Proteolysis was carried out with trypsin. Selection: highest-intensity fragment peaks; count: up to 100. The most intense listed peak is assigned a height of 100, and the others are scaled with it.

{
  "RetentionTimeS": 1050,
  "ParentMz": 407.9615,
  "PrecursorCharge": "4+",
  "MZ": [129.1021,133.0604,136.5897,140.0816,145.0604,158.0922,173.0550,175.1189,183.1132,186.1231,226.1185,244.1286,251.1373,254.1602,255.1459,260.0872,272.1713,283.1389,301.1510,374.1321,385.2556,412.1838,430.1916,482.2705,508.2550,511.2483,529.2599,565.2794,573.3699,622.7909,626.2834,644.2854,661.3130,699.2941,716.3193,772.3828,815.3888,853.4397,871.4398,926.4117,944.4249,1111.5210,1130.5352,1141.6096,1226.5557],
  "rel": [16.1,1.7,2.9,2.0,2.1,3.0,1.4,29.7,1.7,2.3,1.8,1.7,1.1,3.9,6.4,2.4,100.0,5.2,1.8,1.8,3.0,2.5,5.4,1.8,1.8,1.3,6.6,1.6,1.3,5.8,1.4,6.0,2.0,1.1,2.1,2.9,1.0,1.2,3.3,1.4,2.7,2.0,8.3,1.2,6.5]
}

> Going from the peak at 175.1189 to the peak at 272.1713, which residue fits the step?
The residue mass of proline (P) is 97.0528, which matches the gap of 97.0524.

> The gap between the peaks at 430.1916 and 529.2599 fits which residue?
A residue mass of 99.0684, that of valine (V), matches the observed gap of 99.0683.

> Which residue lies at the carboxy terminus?
Arginine, R.

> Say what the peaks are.
y2 272.1713, y1 175.1189, b11 1130.5352, b5 529.2599, b12-18 1226.5557, y2-17 255.1459, b6 644.2854, b12(2+) 622.7909, b4 430.1916, b3-18 283.1389, y2-18 254.1602, b8 871.4398, y3 385.2556, y1-17 158.0922, b7 772.3828, y2(2+) 136.5897, b4-18 412.1838, int(SGD) 260.0872, int(GK) 186.1231, a2 145.0604, b10(2+) 508.2550, b3 301.1510, y4-17 482.2705, int(SGDN) 374.1321, int(DK) 244.1286, b2 173.0550, b6-18 626.2834, b5-18 511.2483, b8-18 853.4397

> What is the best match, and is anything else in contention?
N[Deamidated]GKEVDKVSGDNIPR
Match confidence: 99%

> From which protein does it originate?
PITH domain-containing protein (SMACR_05952, A0A8S8ZSY9), residues 143 to 157.

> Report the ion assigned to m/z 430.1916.
That's b4 at m/z 430.1916, in other words the first 4 residues (NGKE), charge 1+.

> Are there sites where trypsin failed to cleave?
Cleavage was missed after K3 and K7, for a total of 2.

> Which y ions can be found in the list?
y1, y2 and y3.